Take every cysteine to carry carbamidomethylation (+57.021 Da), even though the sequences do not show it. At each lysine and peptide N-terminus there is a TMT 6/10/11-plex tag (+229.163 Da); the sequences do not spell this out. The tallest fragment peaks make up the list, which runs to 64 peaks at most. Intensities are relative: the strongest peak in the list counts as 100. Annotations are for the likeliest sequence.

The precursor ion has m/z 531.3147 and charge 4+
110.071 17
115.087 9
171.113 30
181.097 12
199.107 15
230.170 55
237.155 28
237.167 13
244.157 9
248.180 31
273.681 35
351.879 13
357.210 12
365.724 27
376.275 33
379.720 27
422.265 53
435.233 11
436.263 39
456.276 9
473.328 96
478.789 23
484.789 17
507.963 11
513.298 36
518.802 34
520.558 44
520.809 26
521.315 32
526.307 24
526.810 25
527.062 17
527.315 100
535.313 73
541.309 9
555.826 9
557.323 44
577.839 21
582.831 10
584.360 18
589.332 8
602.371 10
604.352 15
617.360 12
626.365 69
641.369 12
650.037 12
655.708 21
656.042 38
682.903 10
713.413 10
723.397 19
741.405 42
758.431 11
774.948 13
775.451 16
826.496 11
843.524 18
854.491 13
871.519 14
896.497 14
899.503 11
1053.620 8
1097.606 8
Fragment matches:
527.315	y7(2+)
473.328	y2
535.313	b8(2+)
626.365	y9(2+)
230.170	cleaved tag
557.323	b3-NH3
741.405	b5-NH3
436.263	b6(2+)
518.802	y7-NH3(2+)
376.275	y1
171.113	internal-TP-CO
237.155	b2(2+)
379.720	b5(2+)
526.810	prec-H2O(4+)
526.307	b8-H2O(2+)
478.789	y6(2+)
577.839	y8(2+)
843.524	a6
584.360	y3-H2O
527.062	prec-NH3(4+)
484.789	b7(2+)
775.451	y12(2+) iso1
199.107	internal-TP
871.519	b6
774.948	y12(2+)
854.491	b6-NH3
351.879	y7(3+)
237.167	y2(2+)
181.097	internal-TP-H2O
617.360	y9-H2O(2+)
758.431	b5
602.371	y3
456.276	b2-NH3
1053.620	y7
Candidates:
* SRTPSLPTPPTREPK (prob. 99%)
Molecular formula: C88[13C]8H162N24[15N]2O27
Precursor mass error: -0.7 ppm
Intensity explained: 64%
Cleavages seen: 10 of 14
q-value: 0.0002
Organism: Homo sapiens
Order not fixed by the main ion series: S1-R2, P4-S5, P10-R12

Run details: Protein digestion was performed with trypsin.